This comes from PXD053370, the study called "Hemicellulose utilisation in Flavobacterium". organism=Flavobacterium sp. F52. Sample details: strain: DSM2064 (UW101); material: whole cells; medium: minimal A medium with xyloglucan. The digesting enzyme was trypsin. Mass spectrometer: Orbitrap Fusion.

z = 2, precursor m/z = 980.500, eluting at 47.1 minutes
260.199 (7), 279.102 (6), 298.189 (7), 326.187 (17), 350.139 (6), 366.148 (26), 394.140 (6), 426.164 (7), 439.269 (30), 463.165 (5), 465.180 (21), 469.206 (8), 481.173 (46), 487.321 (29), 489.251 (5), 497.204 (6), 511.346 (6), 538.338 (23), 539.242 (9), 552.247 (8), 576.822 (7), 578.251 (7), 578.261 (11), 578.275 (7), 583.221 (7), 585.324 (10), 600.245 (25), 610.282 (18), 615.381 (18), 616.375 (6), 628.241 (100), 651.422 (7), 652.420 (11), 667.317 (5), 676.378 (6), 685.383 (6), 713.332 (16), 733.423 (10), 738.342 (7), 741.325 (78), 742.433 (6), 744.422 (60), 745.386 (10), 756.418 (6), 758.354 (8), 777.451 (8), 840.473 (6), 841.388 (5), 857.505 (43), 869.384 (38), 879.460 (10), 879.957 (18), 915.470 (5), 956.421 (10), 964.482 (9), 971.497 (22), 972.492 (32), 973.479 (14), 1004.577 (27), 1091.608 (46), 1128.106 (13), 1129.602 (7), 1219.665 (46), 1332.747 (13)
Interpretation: MAYDFIQSFIEQNIIK (confidence 0.99)
Formula: C91H138N20O26S
Monoisotopic mass: 1958.9812 Da
Stretches of unproven order: M1-A2, N13-I14, I15-K16
Peaks accounted for:
628.241	b5
741.325	b6
744.422	y6
1219.665	y10
481.173	b4
1091.608	y9
857.505	y7
869.384	b7
487.321	y4
1004.577	y8
366.148	b3
600.245	a5
971.497	precursor-H2O^2
879.957	y14^2+i
615.381	y5
713.332	a6
1332.747	y11
879.460	y14^2
956.421	b8
426.164	internal YDF
260.199	y2
497.204	internal AYDF
840.473	y7-NH3
841.388	a7
463.165	b4-H2O